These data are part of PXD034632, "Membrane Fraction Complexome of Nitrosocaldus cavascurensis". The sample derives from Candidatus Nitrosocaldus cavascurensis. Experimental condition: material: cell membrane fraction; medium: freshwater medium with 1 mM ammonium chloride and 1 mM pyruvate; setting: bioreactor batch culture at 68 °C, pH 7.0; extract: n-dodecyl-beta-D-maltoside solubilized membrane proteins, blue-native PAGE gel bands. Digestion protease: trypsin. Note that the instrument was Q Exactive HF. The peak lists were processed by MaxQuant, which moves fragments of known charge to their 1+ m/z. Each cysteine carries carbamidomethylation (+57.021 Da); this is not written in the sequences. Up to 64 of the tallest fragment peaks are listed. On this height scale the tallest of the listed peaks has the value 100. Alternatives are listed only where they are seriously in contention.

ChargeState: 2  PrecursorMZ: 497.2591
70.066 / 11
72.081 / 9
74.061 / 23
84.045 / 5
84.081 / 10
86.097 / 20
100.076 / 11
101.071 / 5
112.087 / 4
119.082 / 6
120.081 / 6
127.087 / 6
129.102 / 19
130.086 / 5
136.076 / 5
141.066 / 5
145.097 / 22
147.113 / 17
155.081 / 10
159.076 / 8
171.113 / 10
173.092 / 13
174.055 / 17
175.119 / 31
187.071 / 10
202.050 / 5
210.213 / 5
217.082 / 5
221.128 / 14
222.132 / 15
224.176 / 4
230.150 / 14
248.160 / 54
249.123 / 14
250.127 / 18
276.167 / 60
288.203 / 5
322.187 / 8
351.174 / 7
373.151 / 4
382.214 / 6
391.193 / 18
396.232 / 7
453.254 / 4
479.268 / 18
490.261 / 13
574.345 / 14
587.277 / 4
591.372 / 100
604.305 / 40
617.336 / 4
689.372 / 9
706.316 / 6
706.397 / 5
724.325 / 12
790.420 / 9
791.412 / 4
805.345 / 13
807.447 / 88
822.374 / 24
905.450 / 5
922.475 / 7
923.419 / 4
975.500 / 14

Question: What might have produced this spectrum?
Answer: ADTDFRIR
Chance of being right: 0.99

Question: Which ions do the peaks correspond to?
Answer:
591.372  y4+
807.447  y6+
175.119  y1+
74.061  Imm-T
86.097  Imm-L/I
574.345  y4-NH3+
187.071  b2+
790.420  y6-NH3+
689.372  y5-NH3+
159.076  a2+
922.475  y7+
706.316  b6+
120.081  Imm-F
905.450  y7-NH3+
288.203  y2+
706.397  y5+
112.087  Imm-R-NH3

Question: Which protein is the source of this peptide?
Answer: Putative Surface associated S-layer protein (NCAV_0187, A0A2K5AP30), residues 836 to 843.

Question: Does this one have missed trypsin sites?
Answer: Missed cleavages: 1; C-terminal to R6.

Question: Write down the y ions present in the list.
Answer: y1, y2, y4, y5, y6 and y7.